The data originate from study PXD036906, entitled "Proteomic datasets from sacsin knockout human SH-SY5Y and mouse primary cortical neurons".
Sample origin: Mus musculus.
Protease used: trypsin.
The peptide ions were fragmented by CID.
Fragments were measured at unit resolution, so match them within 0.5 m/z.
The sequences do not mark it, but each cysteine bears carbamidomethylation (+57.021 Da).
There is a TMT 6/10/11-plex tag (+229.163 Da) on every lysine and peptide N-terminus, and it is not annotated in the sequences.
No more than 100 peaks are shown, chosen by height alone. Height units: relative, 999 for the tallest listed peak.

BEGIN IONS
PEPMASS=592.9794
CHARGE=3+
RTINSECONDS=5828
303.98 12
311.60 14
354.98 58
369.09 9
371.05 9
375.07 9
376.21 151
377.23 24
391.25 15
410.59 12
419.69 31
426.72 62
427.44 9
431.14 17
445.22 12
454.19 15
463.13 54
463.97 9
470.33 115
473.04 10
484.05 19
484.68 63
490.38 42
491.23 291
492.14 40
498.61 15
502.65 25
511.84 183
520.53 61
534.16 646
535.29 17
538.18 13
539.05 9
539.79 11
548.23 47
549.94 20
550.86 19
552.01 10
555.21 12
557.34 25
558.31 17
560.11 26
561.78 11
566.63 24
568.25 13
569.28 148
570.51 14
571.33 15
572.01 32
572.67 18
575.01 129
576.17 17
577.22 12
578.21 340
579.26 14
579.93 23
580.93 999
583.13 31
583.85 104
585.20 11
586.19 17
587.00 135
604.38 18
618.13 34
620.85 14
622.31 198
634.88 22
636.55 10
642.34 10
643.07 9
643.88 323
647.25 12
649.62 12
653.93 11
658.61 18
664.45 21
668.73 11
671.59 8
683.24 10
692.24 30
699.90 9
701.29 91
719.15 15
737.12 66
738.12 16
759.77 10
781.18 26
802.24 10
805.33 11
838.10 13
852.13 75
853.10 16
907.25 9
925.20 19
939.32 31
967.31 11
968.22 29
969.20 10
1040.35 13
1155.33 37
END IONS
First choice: LFQYASTDMDK - 99%
Modified residues: only the fixed ones | Precursor mass error: -0.3 ppm | Share of listed intensity explained: 43% | Bond coverage: 7 of 10
Ion assignments: 578.21 -> b8²⁺; 643.88 -> b9²⁺; 491.23 -> y2; 622.31 -> y3; 511.84 -> b7-H2O²⁺; 376.21 -> y1; 569.28 -> b8-H2O²⁺; 587.00 -> prec-H2O³⁺; 470.33 -> b6²⁺; 701.29 -> b10²⁺; 737.12 -> y4; 426.72 -> b5²⁺; 463.13 -> y6²⁺; 492.14 -> y2 M+1; 1155.33 -> b8; 618.13 -> b3; 939.32 -> b6; 419.69 -> y5²⁺; 692.24 -> b10-H2O²⁺; 377.23 -> y1 M+1; 634.88 -> b9-H2O²⁺; 738.12 -> y4 M+1